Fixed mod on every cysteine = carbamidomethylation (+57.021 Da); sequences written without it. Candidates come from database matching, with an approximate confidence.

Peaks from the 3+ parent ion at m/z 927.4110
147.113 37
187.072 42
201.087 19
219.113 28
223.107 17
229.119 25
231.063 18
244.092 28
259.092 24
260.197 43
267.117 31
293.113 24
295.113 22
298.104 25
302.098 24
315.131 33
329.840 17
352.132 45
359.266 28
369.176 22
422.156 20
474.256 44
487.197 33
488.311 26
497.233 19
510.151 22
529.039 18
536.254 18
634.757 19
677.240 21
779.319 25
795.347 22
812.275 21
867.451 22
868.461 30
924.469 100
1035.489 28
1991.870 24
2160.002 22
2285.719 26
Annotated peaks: 147.113 [y1] | 260.197 [y2] | 359.266 [y3] | 488.311 [y4] | 867.451 [y7] | 924.469 [y8] | 295.113 [b2] | 352.132 [b3] | 1035.489 [y9-NH3] | 795.347 [b7-H2O] | 267.117 [a2] | 302.098 [internal GED] | 315.131 [internal ANE] | 422.156 [internal YEE]
Assignment: YMGYIANEVAEGEDDAQGSYEEVLK (90%)
Precursor mass error: -2.1 ppm
Explained intensity: 43%
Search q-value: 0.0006

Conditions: Taxonomy: Madurella mycetomatis. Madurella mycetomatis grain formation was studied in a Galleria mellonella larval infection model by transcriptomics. Mycelia grown 7 days in iron-deplete medium, ground in liquid nitrogen, SDS lysis, FASP tryptic digest; 250 ng peptides on Dionex RSLCnano with Q Exactive, 2 h 13 min gradient, Top15 DDA; Proteome Discoverer search. Conditions of this sample: strain: MM55; material: mycelia; treatment: iron limitation; time: 7 days; medium: iron-deplete yeast nitrogen base with glucose and glutamine, pH 6.5; extract: SDS lysate, FASP tryptic digest. The sample was digested using trypsin. Data were collected with HCD fragmentation on Q Exactive.